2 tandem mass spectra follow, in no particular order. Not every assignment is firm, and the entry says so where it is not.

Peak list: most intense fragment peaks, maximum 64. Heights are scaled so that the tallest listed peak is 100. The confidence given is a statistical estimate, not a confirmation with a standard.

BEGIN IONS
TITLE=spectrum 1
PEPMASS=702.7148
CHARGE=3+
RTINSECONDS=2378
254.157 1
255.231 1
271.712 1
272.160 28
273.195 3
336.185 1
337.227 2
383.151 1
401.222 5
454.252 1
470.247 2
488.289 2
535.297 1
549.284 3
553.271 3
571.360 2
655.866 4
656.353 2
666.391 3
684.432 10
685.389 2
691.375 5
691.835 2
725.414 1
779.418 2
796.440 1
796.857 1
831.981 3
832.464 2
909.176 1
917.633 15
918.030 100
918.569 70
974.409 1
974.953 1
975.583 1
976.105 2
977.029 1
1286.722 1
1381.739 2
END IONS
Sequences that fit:
1. (+304.21)-EDEK(+304.21)AEAPLAGDPR [0.90]
Modifications: a TMTpro tag on the N-terminus and a TMTpro tag on K4 | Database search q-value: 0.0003 | Residues whose order the peaks leave open: E1-D2, E3-E6, P8-A10, G11-R14
Peak annotations: y7 725.414, y8 796.440, y12++ 779.418, b2 549.284, b6++ 655.866, b7 1381.739, b7++ 691.375, b10++ 831.981, y9-H2O++ 454.252

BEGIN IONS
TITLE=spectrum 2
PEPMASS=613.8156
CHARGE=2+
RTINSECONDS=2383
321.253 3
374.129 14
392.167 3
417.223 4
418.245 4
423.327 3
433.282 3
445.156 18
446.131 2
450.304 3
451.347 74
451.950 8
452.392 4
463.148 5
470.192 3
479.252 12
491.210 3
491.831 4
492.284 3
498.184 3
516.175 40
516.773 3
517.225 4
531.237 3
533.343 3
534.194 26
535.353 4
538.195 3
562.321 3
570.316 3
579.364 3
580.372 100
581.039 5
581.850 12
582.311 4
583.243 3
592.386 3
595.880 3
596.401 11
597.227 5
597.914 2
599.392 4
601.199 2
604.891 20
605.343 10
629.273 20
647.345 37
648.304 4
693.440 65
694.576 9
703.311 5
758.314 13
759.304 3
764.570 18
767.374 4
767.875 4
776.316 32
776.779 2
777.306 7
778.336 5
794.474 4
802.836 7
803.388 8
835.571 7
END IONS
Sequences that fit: no reliable match

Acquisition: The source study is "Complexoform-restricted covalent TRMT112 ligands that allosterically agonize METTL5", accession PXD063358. Biological source: Homo sapiens. Chemical proteomic (activity-based protein profiling) study of bicyclopyrrolidine acrylamide stereoprobes to find proteins they engage stereoselectively in human cancer cells, leading to a TRMT112 ligand that acts only in the METTL5 complex. These runs are fractions of one TMT multiplex from protein-directed ABPP in Ramos cells pretreated with non-alkyne competitors or DMSO and then with stereomatched alkyne probes. The sample: strain: Ramos; material: cells; extract: streptavidin enrichment of probe-labelled proteins (protein-directed ABPP); method: TMT multiplex, MS3, Orbitrap; multiplexed conditions: DMSO or competitors FWG-1A, FWG-1B, FWG-2A, FWG-2B (50 µM, 3 h) followed by alkyne probes FWG-3A, FWG-3B, FWG-4A, FWG-4B (10 µM, 1 h); fraction: 03. enzyme=trypsin. For these spectra the fragmentation method was CID.